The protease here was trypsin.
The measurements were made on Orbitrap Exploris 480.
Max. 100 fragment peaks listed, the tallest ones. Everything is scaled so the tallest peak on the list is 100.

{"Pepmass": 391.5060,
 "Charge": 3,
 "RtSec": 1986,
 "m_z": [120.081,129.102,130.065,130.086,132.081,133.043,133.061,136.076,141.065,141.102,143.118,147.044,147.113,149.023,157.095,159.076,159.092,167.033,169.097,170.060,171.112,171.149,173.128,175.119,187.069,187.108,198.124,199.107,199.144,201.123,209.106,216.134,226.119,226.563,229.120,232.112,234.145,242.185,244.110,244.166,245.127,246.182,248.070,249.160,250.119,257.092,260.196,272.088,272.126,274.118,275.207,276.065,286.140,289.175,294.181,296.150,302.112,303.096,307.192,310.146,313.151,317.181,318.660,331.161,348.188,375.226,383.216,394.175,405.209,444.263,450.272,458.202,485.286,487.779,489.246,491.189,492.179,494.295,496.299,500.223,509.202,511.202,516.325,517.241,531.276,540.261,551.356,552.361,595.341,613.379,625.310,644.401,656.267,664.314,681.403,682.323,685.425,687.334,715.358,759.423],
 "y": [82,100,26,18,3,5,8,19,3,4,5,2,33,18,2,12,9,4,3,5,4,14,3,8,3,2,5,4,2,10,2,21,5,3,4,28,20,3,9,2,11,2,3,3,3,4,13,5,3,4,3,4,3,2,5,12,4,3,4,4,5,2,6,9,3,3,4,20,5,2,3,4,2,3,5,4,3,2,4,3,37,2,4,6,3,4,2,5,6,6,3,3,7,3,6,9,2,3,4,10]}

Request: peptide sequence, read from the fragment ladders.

For precursor m/z 391.5060 and charge 3+: neutral mass 1171.496 Da.

y series (read from the C-terminus; start 19.018, water plus a proton):
y1 147.113: +128.095 = K
y2 234.145: +87.032 = S
y3 394.175: +160.030 = C(+57.02)
y4 509.202: +115.027 = D
y5 656.267: +147.065 = F
Difference between MH+ and the last y ion: 516.24 = a gap, not read here

b series | from N-terminus | start H+ (1.007):
b2 216.134: +215.127 = a gap, perhaps K + S
b3 331.161: +115.027 = D
b4 517.241: +186.080 = W
b5 664.314: +147.073 = F

Result: [215.127]DWFDC(cam)SK, incomplete where a mass is shown.

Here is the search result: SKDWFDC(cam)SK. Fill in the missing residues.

SK accounts for the 215.127 gap (calc. 215.127).
Peptide mass: 1171.497 Da (calculated).

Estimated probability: 0.99
Fragment matches: {"imm F": 120.08, "y1-H2O": 129.10, "y1-NH3": 130.09, "imm C(cam)": 133.04, "y1": 147.11, "imm W": 159.09, "b2-H2O": 198.12, "b2-NH3": 199.11, "b2": 216.13, "y2": 234.15, "b4-H2O++": 250.12, "b3-H2O": 313.15, "b3": 331.16, "y3": 394.18, "a4": 489.25, "y4-H2O": 491.19, "y4-NH3": 492.18, "y4": 509.20, "b4": 517.24, "y5": 656.27, "b5": 664.31}